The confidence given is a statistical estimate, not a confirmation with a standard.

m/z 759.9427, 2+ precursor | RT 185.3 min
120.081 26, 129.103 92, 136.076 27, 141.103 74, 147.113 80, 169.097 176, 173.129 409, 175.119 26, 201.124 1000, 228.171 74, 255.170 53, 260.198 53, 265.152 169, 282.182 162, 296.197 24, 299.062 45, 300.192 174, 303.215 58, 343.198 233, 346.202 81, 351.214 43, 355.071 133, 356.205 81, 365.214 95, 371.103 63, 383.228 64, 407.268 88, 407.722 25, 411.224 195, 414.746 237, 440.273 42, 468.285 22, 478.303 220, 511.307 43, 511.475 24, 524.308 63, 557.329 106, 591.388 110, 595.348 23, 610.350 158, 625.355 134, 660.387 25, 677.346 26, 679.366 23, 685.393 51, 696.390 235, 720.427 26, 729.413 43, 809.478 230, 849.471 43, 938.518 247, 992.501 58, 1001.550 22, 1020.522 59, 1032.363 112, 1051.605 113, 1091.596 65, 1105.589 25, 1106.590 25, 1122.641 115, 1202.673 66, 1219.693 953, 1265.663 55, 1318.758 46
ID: SIVPALEIANAHRK - 99%
Mods: none | Formula: C67H115N21O19 | Theoretical neutral mass: 1517.8678 Da | Mass error: +2.0 ppm | Intensity explained: 64% | Backbone bonds with an ion: 12 of 13 | Precursor neutral mass: 1517.871 Da
Assignments: 129.103 (y1-H2O), 141.103 (internal PA-CO), 147.113 (y1), 169.097 (internal PA), 173.129 (a2), 201.124 (b2), 282.182 (b3-H2O), 300.192 (b3), 303.215 (y2), 411.224 (internal PALE), 440.273 (y3), 468.285 (b5), 511.307 (y4), 524.308 (internal PALEI), 595.348 (internal PALEIA), 610.350 (y11^2), 625.355 (y5), 679.366 (y6-NH3), 696.390 (y6), 809.478 (y7), 938.518 (y8), 1051.605 (y9), 1122.641 (y10), 1202.673 (y11-NH3), 1219.693 (y11), 1318.758 (y12)

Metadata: Species: Homo sapiens. Conditions of this sample: strain: HEK293T; material: cells; method: Q Exactive, data-dependent MS/MS. Tandem mass spectra were obtained by HCD.